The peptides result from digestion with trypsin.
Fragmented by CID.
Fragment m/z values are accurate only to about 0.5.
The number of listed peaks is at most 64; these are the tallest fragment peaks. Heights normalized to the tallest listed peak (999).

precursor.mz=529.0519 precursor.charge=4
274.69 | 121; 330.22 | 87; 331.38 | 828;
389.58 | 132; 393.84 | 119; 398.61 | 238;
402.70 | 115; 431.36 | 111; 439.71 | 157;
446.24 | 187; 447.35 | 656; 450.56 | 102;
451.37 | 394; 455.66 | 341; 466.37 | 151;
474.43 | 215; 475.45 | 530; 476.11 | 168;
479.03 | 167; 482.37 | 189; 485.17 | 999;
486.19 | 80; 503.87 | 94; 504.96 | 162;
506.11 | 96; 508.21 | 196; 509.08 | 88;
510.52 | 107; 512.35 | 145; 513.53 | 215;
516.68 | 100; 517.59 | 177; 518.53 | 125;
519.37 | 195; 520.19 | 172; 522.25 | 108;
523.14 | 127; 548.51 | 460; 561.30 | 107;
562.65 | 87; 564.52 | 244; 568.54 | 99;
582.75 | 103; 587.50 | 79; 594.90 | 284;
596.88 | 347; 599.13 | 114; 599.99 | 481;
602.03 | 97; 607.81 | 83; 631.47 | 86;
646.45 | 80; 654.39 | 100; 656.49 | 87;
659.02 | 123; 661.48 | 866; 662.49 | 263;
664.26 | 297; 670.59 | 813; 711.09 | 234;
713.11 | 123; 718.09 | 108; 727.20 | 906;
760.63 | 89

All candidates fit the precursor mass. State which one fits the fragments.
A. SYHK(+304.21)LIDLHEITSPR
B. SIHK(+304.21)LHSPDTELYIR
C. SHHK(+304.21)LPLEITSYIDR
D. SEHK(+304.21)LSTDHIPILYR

Answer: D
The number of matched b and y ions is 1 for A, 9 for B, 1 for C and 16 for D.

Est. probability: 0.99
Ions assigned: 331.38 [y5 2+] | 450.56 [b5 2+] | 451.37 [y3] | 485.17 [b10 3+] | 564.52 [y4 or y9 2+] | 587.50 [y12 3+] | 602.03 [b8 2+] | 661.48 [y5] | 662.49 [y5 isotope] | 670.59 [b9 2+] | 727.20 [b10 2+]